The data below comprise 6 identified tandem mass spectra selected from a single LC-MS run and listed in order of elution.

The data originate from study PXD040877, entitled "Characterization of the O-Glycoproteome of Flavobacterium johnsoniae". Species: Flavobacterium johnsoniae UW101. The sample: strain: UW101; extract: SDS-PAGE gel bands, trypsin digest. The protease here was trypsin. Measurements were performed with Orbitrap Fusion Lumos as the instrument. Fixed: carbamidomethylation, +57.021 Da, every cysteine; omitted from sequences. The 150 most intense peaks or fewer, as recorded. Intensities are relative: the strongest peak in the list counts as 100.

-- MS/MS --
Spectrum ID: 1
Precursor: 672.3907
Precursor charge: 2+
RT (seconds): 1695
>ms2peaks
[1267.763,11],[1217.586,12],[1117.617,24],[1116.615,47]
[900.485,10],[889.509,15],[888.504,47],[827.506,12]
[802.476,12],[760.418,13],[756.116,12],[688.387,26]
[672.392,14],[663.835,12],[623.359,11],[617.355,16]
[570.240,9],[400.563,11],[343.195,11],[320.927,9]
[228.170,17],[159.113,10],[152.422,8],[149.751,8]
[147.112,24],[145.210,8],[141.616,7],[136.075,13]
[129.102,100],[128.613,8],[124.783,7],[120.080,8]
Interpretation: VKDISLAAWGRK
Confidence in the match: 99%
Alternatives: none
Precursor mass error: -3.9 ppm; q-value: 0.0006; Species: Flavobacterium johnsoniae
Interpreted peaks: {"129.102": "y1-H2O", "147.112": "y1", "228.170": "b2", "343.195": "b3", "617.355": "y5", "672.392": "parent^2", "688.387": "y6", "888.504": "y8", "889.509": "y8+i", "1116.615": "y10", "1117.617": "y10+i"}

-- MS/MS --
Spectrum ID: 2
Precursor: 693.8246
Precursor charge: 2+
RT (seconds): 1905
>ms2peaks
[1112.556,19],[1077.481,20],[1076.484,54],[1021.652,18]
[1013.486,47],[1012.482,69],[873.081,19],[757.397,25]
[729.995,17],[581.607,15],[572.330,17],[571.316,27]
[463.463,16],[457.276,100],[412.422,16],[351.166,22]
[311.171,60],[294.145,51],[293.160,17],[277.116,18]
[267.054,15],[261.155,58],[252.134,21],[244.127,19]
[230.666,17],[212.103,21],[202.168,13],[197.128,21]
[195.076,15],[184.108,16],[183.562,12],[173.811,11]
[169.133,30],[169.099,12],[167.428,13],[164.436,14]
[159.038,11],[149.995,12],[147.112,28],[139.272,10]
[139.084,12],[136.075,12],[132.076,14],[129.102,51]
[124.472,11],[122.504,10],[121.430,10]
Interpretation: NPVGM[Oxidation]DWNPVNK
Confidence in the match: 99%
Alternatives: none
Precursor mass error: -3.7 ppm; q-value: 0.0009; Species: Flavobacterium johnsoniae
Interpreted peaks: {"129.102": "y1-H2O", "147.112": "y1", "169.133": "internal-PV-CO", "184.108": "a2", "195.076": "b2-NH3", "197.128": "internal-PV", "212.103": "b2", "244.127": "y2-NH3", "261.155": "y2", "293.160": "b3-H2O", "294.145": "b3-NH3", "311.171": "b3", "351.166": "b4-NH3", "457.276": "y4", "571.316": "y5", "757.397": "y6", "1012.482": "y9-CH4SO", "1013.486": "y9-CH4SO+i", "1076.484": "y9", "1077.481": "y9+i"}

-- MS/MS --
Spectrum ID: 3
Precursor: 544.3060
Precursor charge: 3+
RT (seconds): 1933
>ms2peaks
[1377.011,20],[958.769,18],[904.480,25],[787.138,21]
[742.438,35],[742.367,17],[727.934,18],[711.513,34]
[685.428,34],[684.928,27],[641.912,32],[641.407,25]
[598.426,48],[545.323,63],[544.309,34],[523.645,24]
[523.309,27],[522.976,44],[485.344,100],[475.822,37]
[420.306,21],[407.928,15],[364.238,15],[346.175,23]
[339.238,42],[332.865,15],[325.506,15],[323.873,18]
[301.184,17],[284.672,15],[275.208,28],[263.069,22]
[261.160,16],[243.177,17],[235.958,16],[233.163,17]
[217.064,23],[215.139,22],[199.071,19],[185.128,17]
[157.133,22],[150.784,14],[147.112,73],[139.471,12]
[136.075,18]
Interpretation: M[Oxidation]DSALEEKLLPLKK
Confidence in the match: 99%
Alternatives: none
Precursor mass error: -3.0 ppm; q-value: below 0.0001; Species: Flavobacterium johnsoniae
Interpreted peaks: {"147.112": "y1", "157.133": "internal-AL-CO", "185.128": "internal-AL", "199.071": "b2-CH4SO", "243.177": "y4^2", "263.069": "b2", "275.208": "y2", "339.238": "internal-PLK", "420.306": "y7^2", "475.822": "y8-H2O^2", "485.344": "y4", "522.976": "parent-CH4SO^3", "523.309": "parent-CH4SO^3+i", "523.645": "parent-CH4SO^3+2i", "544.309": "parent^3", "598.426": "y5", "641.407": "y11^2", "641.912": "y11^2+i", "684.928": "y12^2", "685.428": "y12^2+i", "711.513": "y6", "742.438": "y13^2"}

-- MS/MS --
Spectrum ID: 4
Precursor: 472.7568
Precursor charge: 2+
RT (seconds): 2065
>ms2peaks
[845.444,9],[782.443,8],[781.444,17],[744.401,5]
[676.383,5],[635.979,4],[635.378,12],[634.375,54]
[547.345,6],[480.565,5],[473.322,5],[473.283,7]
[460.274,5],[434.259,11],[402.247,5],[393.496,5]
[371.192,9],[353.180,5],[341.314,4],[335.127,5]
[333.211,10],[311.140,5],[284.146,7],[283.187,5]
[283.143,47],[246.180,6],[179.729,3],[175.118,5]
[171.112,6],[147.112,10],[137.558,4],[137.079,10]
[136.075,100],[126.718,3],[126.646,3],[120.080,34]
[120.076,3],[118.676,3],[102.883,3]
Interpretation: YFSLTSVK
Confidence in the match: 99%
Alternatives: none
Precursor mass error: -2.6 ppm; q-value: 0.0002; Species: Flavobacterium johnsoniae
Interpreted peaks: {"120.080": "F immonium", "136.075": "Y immonium", "137.079": "Y immonium+i", "147.112": "y1", "246.180": "y2", "283.143": "a2", "284.146": "a2+i", "311.140": "b2", "333.211": "y3", "434.259": "y4", "547.345": "y5", "634.375": "y6", "635.378": "y6+i", "781.444": "y7", "782.443": "y7+i"}

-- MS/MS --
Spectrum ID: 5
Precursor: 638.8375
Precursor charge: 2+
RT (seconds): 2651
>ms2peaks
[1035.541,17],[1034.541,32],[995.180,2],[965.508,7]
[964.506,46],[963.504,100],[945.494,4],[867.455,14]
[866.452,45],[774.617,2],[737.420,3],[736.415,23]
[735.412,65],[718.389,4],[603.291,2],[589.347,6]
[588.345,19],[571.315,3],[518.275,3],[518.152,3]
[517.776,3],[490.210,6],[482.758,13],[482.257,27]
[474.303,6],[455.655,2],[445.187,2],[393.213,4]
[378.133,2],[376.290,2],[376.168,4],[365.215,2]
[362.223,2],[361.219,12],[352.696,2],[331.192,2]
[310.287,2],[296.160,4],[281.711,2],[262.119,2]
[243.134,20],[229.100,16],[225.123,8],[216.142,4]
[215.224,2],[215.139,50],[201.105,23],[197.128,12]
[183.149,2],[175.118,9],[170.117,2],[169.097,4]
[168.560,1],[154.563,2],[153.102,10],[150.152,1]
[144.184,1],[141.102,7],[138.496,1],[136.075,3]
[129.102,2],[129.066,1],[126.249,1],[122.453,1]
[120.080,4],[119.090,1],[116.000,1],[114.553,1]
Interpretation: EIAPMFNISVR
Confidence in the match: 99%
Alternatives: none
Precursor mass error: -3.2 ppm; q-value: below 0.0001; Species: Flavobacterium johnsoniae
Interpreted peaks: {"120.080": "F immonium", "141.102": "internal-AP-CO", "169.097": "internal-AP", "175.118": "y1", "201.105": "internal-PM-CO", "215.139": "a2", "216.142": "a2+i", "225.123": "b2-H2O", "229.100": "internal-PM", "243.134": "b2", "262.119": "internal-FN", "296.160": "b3-H2O", "361.219": "y3", "362.223": "y3+i", "376.168": "internal-PMF", "393.213": "b4-H2O", "474.303": "y4", "482.257": "y8^2", "482.758": "y8^2+i", "490.210": "internal-PMFN", "517.776": "y9^2", "518.275": "y9^2+i", "571.315": "y5-NH3", "588.345": "y5", "589.347": "y5+i", "603.291": "internal-PMFNI", "718.389": "y6-NH3", "735.412": "y6", "736.415": "y6+i", "737.420": "y6+2i", "866.452": "y7", "867.455": "y7+i", "945.494": "y8-H2O", "963.504": "y8", "964.506": "y8+i", "965.508": "y8+2i", "1034.541": "y9", "1035.541": "y9+i"}

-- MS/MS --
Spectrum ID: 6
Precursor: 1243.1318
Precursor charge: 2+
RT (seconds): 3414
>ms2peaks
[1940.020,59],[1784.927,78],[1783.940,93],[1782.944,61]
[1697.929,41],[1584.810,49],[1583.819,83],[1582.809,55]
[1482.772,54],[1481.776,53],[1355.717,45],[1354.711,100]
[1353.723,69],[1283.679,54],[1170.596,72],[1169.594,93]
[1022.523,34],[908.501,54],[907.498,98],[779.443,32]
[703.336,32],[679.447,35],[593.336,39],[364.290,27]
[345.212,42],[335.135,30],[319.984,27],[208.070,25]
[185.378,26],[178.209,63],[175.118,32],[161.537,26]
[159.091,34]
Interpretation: WTSTAGVSLTQAIFDQSVFTGLR
Confidence in the match: 90%
Alternatives: none
Precursor mass error: -6.4 ppm; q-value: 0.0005; Species: Flavobacterium johnsoniae
Interpreted peaks: {"159.091": "W immonium", "175.118": "y1", "593.336": "y5", "703.336": "b7", "779.443": "y7", "907.498": "y8", "908.501": "y8+i", "1022.523": "y9", "1169.594": "y10", "1170.596": "y10+i", "1353.723": "y12", "1481.776": "y13", "1482.772": "y13+i", "1582.809": "y14", "1583.819": "y14+i", "1584.810": "y14+2i", "1782.944": "y16", "1783.940": "y16+i"}